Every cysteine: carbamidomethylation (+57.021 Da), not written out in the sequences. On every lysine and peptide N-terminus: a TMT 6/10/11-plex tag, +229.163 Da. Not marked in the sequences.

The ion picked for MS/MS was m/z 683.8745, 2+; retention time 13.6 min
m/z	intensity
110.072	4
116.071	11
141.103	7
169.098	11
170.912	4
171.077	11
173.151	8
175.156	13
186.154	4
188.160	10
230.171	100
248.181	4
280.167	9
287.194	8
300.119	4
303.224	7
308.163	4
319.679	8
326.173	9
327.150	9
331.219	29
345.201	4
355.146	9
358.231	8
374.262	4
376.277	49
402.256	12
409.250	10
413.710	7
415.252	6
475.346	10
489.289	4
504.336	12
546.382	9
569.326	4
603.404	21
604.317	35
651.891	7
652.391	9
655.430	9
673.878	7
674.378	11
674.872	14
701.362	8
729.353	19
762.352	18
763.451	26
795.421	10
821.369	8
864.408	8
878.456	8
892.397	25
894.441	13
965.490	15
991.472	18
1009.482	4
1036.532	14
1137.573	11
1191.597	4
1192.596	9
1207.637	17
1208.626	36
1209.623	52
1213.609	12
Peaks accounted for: 376.277 -> y1, 475.346 -> y2, 546.382 -> y3, 603.404 -> y4, 878.456 -> y6, 965.490 -> y7, 1036.532 -> y8, 331.219 -> b1, 402.256 -> b2, 489.289 -> b3, 604.317 -> b4, 821.369 -> b6, 892.397 -> b7, 991.472 -> b8, 303.224 -> a1, 374.262 -> a2, 864.408 -> a7, 674.872 -> prec-H2O 2+, 230.171 -> tag ion
Call: TASDCGAVK - 0.99
Monoisotopic mass: 1365.7328 Da
Precursor error: +1.2 ppm
Matched intensity: 45%
Bonds covered: 8 of 8
Protein match: Prosaposin (PSAP, P07602)
Protein positions: 38-46
Taxon: Homo sapiens
Order not shown by the fragments: none

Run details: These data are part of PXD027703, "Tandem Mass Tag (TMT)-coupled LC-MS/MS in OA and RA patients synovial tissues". Species: Homo sapiens. Peptides were generated by digestion with trypsin. Spectra were recorded on Q Exactive using HCD fragmentation.